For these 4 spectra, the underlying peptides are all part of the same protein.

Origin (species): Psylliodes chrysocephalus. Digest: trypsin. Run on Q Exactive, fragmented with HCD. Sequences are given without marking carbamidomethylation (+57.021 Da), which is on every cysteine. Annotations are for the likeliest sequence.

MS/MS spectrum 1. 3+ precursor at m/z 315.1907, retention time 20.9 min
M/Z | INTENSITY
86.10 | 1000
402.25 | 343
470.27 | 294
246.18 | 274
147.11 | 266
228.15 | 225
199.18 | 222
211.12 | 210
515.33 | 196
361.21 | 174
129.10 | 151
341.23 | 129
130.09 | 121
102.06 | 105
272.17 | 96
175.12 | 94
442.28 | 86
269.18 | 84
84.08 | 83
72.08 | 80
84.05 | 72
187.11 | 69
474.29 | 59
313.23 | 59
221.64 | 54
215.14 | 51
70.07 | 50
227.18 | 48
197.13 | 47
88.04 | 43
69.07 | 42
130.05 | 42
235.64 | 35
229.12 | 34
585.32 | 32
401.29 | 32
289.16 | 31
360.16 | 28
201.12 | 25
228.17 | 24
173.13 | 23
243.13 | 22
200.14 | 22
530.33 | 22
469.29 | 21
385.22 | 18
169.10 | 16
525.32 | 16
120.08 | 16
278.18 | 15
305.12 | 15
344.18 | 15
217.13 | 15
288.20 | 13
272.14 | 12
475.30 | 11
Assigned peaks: 72.08 V immonium; 84.05 E-H2O immonium; 84.08 K-NH3 immonium; 86.10 L/I immonium; 88.04 D immonium; 102.06 E immonium; 129.10 y1-H2O; 130.09 y1-NH3; 147.11 y1; 201.12 internal ID-CO; 211.12 b2-NH3; 215.14 internal LE-CO; 228.15 b2; 228.17 y2-H2O; 229.12 internal ID; 235.64 b4++; 243.13 internal LE; 246.18 y2; 313.23 a3; 341.23 b3; 344.18 y3-NH3; 361.21 y3; 442.28 a4; 470.27 b4; 474.29 y4; 585.32 y5-H2O
Best candidate: ARLEIDVK, 99%

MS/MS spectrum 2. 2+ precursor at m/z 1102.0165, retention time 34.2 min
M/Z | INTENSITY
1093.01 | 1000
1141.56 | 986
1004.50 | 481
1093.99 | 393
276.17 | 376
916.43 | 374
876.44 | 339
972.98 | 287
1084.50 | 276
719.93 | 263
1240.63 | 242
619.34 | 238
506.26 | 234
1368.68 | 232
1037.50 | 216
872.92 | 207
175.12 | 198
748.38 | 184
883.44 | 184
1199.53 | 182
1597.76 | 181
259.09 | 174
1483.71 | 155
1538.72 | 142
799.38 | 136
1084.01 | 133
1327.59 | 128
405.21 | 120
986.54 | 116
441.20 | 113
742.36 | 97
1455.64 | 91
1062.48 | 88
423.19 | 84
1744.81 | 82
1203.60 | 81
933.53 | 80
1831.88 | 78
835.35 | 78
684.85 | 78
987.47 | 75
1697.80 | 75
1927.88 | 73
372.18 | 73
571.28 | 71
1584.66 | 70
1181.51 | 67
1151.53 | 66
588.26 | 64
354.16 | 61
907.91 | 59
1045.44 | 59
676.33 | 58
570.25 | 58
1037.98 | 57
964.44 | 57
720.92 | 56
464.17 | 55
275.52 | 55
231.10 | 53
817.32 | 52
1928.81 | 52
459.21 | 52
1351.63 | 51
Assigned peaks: 175.12 y1; 231.10 a2; 259.09 b2; 276.17 y2; 354.16 b3-H2O; 372.18 b3; 405.21 y3; 441.20 b4-H2O; 459.21 b4; 464.17 internal SFND; 506.26 y4; 571.28 y9++; 588.26 b5-H2O; 619.34 y5; 676.33 y11-NH3++; 684.85 y11++; 742.36 y12++; 748.38 y6; 799.38 y13++; 835.35 b7; 872.92 y14++; 876.44 y7; 907.91 y15-NH3++; 916.43 y15++; 964.44 b16++; 972.98 y16++; 987.47 y8-NH3; 1004.50 y8; 1037.50 y17++; 1045.44 b9-NH3; 1062.48 b9; 1093.01 precursor-H2O++; 1141.56 y9; 1181.51 b10-H2O; 1199.53 b10; 1240.63 y10; 1327.59 b11; 1368.68 y11; 1455.64 b12; 1483.71 y12; 1597.76 y13; 1744.81 y14; 1927.88 b16
Best candidate: EELSFNDQVHQQELTETR, 99%

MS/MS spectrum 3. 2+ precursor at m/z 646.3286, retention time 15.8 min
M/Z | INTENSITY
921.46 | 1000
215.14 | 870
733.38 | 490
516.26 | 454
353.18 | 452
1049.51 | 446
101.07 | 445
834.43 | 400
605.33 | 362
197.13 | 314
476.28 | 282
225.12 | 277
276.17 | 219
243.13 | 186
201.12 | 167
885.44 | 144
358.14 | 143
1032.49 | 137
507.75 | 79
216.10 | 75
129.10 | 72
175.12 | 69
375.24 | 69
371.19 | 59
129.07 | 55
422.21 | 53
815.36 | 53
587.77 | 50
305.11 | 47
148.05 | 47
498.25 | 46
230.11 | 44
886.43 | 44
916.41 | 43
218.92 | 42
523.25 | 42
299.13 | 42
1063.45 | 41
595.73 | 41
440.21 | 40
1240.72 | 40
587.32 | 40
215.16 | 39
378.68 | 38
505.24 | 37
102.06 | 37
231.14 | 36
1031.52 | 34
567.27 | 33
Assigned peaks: 101.07 Q immonium; 102.06 a1; 175.12 y1; 201.12 internal TV; 215.14 a2; 216.10 internal QS; 225.12 b2-H2O; 230.11 internal TQ; 243.13 b2; 276.17 y2; 353.18 b3-H2O; 371.19 b3; 375.24 y3; 440.21 b4-H2O; 476.28 y4; 516.26 y9-H2O++; 587.32 y5-H2O; 605.33 y5; 733.38 y6; 834.43 y7; 921.46 y8; 1031.52 y9-H2O; 1032.49 y9-NH3; 1049.51 y9
Best candidate: EIQSTQETVTR, 99%

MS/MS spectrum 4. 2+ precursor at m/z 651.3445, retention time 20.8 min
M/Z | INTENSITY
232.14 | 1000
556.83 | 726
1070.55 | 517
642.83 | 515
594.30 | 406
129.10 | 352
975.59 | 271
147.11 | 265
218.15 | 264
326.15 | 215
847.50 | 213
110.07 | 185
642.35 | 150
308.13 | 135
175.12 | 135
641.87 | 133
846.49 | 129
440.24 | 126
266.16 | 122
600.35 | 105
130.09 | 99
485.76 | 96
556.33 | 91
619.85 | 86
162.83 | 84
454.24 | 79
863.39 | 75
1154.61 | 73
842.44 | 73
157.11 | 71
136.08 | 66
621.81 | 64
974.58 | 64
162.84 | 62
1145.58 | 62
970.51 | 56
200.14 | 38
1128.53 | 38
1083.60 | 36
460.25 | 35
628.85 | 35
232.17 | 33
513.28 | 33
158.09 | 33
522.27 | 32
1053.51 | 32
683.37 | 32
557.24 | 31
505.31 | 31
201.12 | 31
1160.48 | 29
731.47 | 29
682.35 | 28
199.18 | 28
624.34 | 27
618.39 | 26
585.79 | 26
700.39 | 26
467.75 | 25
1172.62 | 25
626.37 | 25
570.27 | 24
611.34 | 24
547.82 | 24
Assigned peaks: 157.11 y1-H2O; 158.09 y1-NH3; 175.12 y1; 232.14 y2; 460.25 y4; 513.28 b4; 626.37 b5; 642.35 precursor-H2O++; 642.83 precursor-NH3++; 842.44 b7; 1053.51 b9-NH3; 1070.55 b9; 1145.58 y10
Best candidate: RQVEISEIDGR, 99%
Likely also present: TSHKDILSSIAK, charge 2, m/z 650.37; its peaks: 147.11 y1; 218.15 y2; 326.15 b3; 454.24 b4; 618.39 y6; 682.35 b6; 731.47 y7; 846.49 y8

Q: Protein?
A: Lamin (PSYICH_LOCUS3194, A0A9P0CK42).

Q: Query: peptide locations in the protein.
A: EIQSTQETVTR (62-72), ARLEIDVK (100-107), EELSFNDQVHQQELTETR (202-219), RQVEISEIDGR (222-232).

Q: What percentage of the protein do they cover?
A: They cover 8% of the protein, 48 of its 584 residues.